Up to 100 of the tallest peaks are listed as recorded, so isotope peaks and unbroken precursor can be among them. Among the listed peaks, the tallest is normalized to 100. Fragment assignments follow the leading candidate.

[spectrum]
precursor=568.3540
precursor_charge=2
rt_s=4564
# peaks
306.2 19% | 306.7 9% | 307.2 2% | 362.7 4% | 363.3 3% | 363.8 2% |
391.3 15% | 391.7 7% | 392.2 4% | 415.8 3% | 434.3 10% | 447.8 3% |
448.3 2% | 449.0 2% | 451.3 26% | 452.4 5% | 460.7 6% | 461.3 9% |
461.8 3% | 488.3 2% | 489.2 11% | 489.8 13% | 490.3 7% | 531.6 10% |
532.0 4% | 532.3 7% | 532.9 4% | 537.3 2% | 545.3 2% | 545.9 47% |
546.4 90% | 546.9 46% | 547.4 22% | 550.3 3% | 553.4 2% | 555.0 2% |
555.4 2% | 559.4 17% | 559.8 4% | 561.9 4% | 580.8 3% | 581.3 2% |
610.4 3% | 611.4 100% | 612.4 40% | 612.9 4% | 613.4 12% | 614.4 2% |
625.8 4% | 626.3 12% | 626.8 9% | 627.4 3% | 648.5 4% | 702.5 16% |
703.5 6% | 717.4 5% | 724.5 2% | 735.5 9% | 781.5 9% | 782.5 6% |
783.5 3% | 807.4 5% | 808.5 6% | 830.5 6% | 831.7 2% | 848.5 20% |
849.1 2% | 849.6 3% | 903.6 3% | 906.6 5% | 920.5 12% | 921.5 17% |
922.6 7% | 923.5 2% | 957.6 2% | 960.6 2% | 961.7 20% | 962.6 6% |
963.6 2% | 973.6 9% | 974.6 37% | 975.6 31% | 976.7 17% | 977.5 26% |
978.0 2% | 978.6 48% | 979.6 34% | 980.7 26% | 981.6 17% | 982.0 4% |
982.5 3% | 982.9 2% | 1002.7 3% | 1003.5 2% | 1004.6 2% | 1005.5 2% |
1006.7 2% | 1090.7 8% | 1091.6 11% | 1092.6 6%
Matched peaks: 434.3 -> b1; 488.3 -> y4; 547.4 -> b2; 559.4 -> precursor-H2O++; 648.5 -> b3; 702.5 -> y6; 703.5 -> y6 13C; 717.4 -> b4-H2O; 735.5 -> b4; 830.5 -> b5-H2O; 831.7 -> b5-H2O 13C; 848.5 -> b5; 961.7 -> b6; 962.6 -> b6 13C
Proposed sequence: [TMTpro]-ELTSLLR - 90%
Chemical formula: C44[13C]7H91N11[15N]2O15; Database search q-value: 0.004; Measured neutral mass: 1134.693 Da

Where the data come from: Derived from Macaca mulatta. Recorded for this sample: run type: fraction series; material: seminal fluid; mixed conditions: pre-THC, moderate THC, heavy THC and post-discontinuation samples plus pooled reference. Peptides were generated by digestion with trypsin. The instrument in this experiment was Orbitrap Fusion. Expect fragment mass errors of up to 0.5 m/z.